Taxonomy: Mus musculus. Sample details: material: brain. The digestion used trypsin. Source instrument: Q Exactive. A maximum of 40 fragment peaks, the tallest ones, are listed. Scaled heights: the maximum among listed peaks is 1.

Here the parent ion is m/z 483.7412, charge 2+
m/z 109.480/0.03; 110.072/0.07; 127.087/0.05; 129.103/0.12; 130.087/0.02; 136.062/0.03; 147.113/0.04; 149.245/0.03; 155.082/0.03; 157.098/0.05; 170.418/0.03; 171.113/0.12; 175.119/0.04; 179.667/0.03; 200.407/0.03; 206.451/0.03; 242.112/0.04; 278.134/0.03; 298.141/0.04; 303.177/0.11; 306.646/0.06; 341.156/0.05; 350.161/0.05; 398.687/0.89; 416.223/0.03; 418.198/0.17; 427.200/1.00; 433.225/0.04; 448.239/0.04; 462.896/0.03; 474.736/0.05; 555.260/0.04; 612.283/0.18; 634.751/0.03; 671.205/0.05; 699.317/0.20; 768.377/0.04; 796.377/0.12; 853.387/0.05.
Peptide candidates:
1. LGPSGHDAGR (confidence 0.99)
Calculated monoisotopic mass: 965.4679 Da; Share of listed intensity explained: 82%; Backbone bonds with an ion: 8 of 9; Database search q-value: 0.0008; Protein match: BTB/POZ domain-containing protein 17 (Btbd17, Q9DB72); Neutral mass: 965.468 Da; Termini: one end was not made by the enzyme
Explained peaks:
m/z 109.480/0.03 ?; 110.072/0.07 imm. H; 127.087/0.05 int(GP-28); 129.103/0.12 ?; 130.087/0.02 ?; 136.062/0.03 ?; 147.113/0.04 ?; 149.245/0.03 ?; 155.082/0.03 int(GP); 157.098/0.05 ?; 170.418/0.03 ?; 171.113/0.12 b2; 175.119/0.04 y1; 179.667/0.03 ?; 200.407/0.03 ?; 206.451/0.03 ?; 242.112/0.04 int(GPS); 278.134/0.03 y5^2; 298.141/0.04 ?; 303.177/0.11 y3; 306.646/0.06 y6^2; 341.156/0.05 y7-18^2; 350.161/0.05 y7^2; 398.687/0.89 y8^2; 416.223/0.03 ?; 418.198/0.17 y4; 427.200/1.00 y9^2; 433.225/0.04 ?; 448.239/0.04 ?; 462.896/0.03 ?; 474.736/0.05 p-18^2; 555.260/0.04 y5; 612.283/0.18 y6; 634.751/0.03 ?; 671.205/0.05 ?; 699.317/0.20 y7; 768.377/0.04 ?; 796.377/0.12 y8; 853.387/0.05 y9.